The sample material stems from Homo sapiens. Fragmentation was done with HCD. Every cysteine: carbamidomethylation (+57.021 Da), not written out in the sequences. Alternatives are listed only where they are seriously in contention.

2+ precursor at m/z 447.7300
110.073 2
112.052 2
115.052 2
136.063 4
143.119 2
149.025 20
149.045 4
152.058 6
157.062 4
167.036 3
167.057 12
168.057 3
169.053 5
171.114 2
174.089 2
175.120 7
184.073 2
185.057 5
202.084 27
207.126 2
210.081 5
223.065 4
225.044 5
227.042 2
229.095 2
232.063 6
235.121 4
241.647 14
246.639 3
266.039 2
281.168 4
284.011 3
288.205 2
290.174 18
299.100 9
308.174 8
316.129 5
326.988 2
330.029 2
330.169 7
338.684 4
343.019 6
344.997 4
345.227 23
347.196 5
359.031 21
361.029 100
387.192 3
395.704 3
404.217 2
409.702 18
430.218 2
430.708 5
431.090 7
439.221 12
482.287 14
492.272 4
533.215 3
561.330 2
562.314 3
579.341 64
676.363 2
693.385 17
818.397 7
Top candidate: SNNPHGLR 0.90
Modifications: none
Elemental formula: C36H59N15O12
Calculated mass: 893.4468 Da
Mass error: -1.5 ppm
Explained intensity: 48%
Bonds covered: 7 of 7
Source protein: Melanoma-associated antigen B10 (MAGEB10, Q96LZ2)
Organism: Homo sapiens
Precursor neutral mass: 893.445 Da
Annotated peaks:
  579.341 y5
  202.084 b2
  345.227 y3
  290.174 y5^2
  693.385 y6
  241.647 y4^2
  482.287 y4
  439.221 precursor-NH3^2
  299.100 b3-NH3
  308.174 int(HGL)
  175.120 y1
  185.057 b2-NH3
  347.196 y6^2
  316.129 b3
  235.121 int(PH)
  338.684 y6-NH3^2
  533.215 b5-NH3
  395.704 y7-NH3^2
  562.314 y5-NH3
  174.089 a2
  143.119 int(GL-CO)
  110.073 Imm-H
  184.073 b2-H2O
  207.126 int(PH-CO)
  676.363 y6-NH3
  404.217 y7^2
  229.095 int(NN)
  171.114 int(GL)
  288.205 y2